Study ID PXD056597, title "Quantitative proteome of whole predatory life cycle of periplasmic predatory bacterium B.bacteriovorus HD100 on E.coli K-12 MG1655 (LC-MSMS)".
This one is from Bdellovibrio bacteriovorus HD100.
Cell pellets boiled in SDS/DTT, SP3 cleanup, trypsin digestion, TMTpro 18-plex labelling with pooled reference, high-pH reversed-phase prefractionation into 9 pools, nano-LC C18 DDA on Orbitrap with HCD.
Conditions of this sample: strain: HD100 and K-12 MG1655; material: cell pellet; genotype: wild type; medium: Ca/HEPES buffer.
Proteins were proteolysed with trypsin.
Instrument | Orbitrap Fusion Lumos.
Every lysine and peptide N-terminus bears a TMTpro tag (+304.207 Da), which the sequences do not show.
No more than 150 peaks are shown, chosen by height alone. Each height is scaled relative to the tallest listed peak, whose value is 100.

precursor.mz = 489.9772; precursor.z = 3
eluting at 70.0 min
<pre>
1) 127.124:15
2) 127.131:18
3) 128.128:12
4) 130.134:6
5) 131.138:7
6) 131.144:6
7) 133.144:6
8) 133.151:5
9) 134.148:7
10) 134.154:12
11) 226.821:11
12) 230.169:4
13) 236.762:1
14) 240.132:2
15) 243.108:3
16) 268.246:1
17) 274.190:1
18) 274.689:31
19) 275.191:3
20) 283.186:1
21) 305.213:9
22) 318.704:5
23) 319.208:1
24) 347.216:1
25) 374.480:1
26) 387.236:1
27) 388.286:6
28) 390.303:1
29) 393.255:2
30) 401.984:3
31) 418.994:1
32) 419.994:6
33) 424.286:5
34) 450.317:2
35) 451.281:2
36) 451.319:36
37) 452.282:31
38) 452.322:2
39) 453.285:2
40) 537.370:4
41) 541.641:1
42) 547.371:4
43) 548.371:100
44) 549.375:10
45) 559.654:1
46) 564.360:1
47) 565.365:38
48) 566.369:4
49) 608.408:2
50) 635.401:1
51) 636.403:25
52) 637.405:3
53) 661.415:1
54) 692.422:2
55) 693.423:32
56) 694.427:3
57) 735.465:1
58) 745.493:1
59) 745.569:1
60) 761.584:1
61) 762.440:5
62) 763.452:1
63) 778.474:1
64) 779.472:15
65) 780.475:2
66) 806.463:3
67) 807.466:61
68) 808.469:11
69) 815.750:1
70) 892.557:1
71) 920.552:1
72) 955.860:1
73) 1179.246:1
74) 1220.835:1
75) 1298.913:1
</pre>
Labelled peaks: 127.124 reporter, 127.131 reporter, 128.128 reporter, 130.134 reporter, 131.138 reporter, 131.144 reporter, 133.144 reporter, 133.151 reporter, 134.148 reporter, 134.154 reporter, 243.108 int(AGN), 274.689 y(2)^2, 275.191 y(2)^2 M+1, 305.213 tag ion, 424.286 a(1), 451.319 y(1), 452.282 b(1), 452.322 y(1) M+1, 453.285 b(1) M+1, 537.370 a(2), 548.371 y(2), 549.375 y(2) M+1, 565.365 b(2), 566.369 b(2) M+1, 608.408 a(3), 636.403 b(3), 637.405 b(3) M+1, 693.423 b(4), 694.427 b(4) M+1, 779.472 a(5), 780.475 a(5) M+1, 807.466 b(5), 808.469 b(5) M+1, 892.557 a(6), 920.552 b(6)
Likeliest peptide: FIAGNIPK
ID confidence: 99%
Formula: C57[13C]14H116N12[15N]4O16; Calculated monoisotopic mass: 1466.9106 Da; Precursor mass error: -0.6 ppm; Matched intensity: 87%; Bonds covered: 7 of 7; Species: Bdellovibrio bacteriovorus; Precursor neutral mass: 1466.910 Da; Order not shown by the fragments: none